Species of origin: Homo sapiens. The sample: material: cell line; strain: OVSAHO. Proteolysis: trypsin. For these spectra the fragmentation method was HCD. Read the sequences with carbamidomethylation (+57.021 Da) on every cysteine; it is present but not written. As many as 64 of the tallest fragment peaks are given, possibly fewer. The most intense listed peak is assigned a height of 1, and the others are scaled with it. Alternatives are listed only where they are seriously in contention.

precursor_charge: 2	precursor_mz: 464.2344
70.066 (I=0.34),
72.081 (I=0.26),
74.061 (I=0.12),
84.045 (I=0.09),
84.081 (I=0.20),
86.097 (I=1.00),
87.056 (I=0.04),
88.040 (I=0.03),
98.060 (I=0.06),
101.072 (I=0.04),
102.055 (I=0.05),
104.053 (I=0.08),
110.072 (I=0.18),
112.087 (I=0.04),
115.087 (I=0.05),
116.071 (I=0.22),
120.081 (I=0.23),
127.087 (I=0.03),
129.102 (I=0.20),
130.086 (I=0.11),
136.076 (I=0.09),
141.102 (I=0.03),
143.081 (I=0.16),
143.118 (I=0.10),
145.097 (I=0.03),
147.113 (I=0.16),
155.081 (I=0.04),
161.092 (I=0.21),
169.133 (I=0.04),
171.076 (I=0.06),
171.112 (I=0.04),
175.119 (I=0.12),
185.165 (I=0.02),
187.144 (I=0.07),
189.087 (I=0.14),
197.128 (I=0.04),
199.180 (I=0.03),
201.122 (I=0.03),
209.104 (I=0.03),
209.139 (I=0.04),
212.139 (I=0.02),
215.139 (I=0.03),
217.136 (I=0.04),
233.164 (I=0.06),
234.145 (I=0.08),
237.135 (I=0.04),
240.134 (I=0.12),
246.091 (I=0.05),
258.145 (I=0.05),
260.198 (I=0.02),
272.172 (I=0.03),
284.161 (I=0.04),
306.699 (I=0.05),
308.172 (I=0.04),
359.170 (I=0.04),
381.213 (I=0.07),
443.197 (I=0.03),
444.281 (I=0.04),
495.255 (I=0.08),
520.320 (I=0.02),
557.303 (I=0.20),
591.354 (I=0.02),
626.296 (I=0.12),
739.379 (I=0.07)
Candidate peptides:
- STLMNFSK - near certain, 99%
Modified residues: none
Monoisotopic mass: 926.4532 Da
Mass error: +1.2 ppm
Explained intensity: 48%
Cleavages seen: 6 of 7
Protein match: Stonin-2 (STON2, Q8WXE9)
Taxon: Homo sapiens
Precursor neutral mass: 926.454 Da
Peak labels: 74.061 -> immonium T, 84.081 -> immonium K-NH3, 86.097 -> immonium L/I, 87.056 -> immonium N, 104.053 -> immonium M, 120.081 -> immonium F, 129.102 -> y1-H2O, 130.086 -> y1-NH3, 147.113 -> y1, 161.092 -> a2, 171.076 -> b2-H2O, 189.087 -> b2, 234.145 -> y2, 284.161 -> b3-H2O, 381.213 -> y3, 495.255 -> y4, 626.296 -> y5, 739.379 -> y6